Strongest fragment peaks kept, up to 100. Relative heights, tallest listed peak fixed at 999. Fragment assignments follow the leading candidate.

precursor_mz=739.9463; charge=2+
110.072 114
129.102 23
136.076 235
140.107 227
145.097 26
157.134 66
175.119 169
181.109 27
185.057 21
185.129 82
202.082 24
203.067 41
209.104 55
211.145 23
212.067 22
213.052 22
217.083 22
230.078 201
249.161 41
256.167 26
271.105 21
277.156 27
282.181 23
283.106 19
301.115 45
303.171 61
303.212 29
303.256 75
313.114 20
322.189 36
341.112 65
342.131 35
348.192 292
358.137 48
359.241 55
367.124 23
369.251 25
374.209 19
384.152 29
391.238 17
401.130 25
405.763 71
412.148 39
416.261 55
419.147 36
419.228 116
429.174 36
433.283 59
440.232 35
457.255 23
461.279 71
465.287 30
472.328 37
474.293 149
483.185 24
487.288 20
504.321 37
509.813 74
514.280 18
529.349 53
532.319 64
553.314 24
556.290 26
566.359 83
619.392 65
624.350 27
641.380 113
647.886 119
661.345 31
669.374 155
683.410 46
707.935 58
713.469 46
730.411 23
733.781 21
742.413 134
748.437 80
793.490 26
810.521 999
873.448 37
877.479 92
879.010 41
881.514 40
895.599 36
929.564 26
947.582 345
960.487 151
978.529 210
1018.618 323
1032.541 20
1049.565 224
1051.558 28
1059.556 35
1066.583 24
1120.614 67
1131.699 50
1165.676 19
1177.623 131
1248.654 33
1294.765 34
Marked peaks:
- 175.12: y1
- 359.24: y2
- 416.26: y3
- 529.35: y4
- 713.47: y5
- 810.52: y6
- 405.76: y6^2
- 947.58: y7
- 474.29: y7^2
- 1018.62: y8
- 509.81: y8^2
- 1131.70: y9
- 566.36: y9^2
- 1294.77: y10
- 647.89: y10^2
- 683.41: y11^2
- 185.13: b2
- 348.19: b3
- 461.28: b4
- 532.32: b5
- 669.37: b6
- 793.49: y6-NH3
- 157.13: a2
- 433.28: a4
- 504.32: a5
- 641.38: a6
- 181.11: int AH-CO
- 209.10: int AH
- 249.16: int YI-CO
- 277.16: int YI
- 282.18: int PK[Propionyl]
- 322.19: int IAH
- 419.23: int AYIA
- 110.07: Imm-H
- 136.08: Imm-Y
Leading candidate: LAYIAHPK[Propionyl]LGK[Propionyl]R - 0.90
Modifications: propionylation on K8 and propionylation on K11; Molecular formula: C70H115N19O16; Precursor error: +0.8 ppm; Cleavages seen: 11 of 11; Source protein: Large ribosomal subunit protein eL29 (RPL29, P47914); Location: 96-107; Protein's organism: Homo sapiens

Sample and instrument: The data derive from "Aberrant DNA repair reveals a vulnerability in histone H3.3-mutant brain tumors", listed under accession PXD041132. Material from Homo sapiens was analysed. The sample: strain: U2OS; material: cells (histone gel bands from total extract). Cleavage enzyme: trypsin. Fragmentation: HCD; instrument: Q Exactive HF.